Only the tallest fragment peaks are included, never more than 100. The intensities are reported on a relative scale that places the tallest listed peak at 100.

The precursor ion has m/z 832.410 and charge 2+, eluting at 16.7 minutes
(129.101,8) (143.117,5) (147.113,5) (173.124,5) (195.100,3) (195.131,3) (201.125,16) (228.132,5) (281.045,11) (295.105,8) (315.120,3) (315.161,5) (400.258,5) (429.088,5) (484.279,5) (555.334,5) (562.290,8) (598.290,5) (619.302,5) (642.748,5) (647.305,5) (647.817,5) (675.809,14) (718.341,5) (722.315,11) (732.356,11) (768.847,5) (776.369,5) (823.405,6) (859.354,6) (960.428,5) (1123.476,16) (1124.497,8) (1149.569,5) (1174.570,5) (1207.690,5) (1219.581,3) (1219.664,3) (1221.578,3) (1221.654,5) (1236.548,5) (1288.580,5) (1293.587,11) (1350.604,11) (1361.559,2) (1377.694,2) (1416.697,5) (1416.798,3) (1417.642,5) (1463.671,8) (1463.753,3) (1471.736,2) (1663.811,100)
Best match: SIIGGLYTHC(cam)GEGATK
Est. probability: 99%
Molecular formula: C71H114N20O24S
Monoisotopic mass: 1662.8036 Da
Explained intensity: 60%
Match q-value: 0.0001
Measured neutral mass: 1662.805 Da
Order taken from the database: S1-I2, T8-H9, G11-E12, G13-T15
Interpreted peaks: y1-18 129.10; y1 147.11; b2 201.13; internal IGG 228.13; y6 562.29; y12^2 647.31; y13^2 675.81; y7 722.32; y14^2 732.36; parent-18^2 823.41; y9 960.43; y10 1123.48; y11 1236.55; b12 1288.58; y12 1293.59; y13 1350.60; y14 1463.67; parent 1663.81

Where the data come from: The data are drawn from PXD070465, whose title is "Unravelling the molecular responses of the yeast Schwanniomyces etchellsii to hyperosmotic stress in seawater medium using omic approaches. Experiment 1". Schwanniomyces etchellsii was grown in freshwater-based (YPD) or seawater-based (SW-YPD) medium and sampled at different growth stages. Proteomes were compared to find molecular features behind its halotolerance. Sample details: organism: Schwanniomyces etchellsii; strain: CECT 11406; material: yeast cells. The protease here was trypsin. The peptides were measured on TripleTOF 6600+.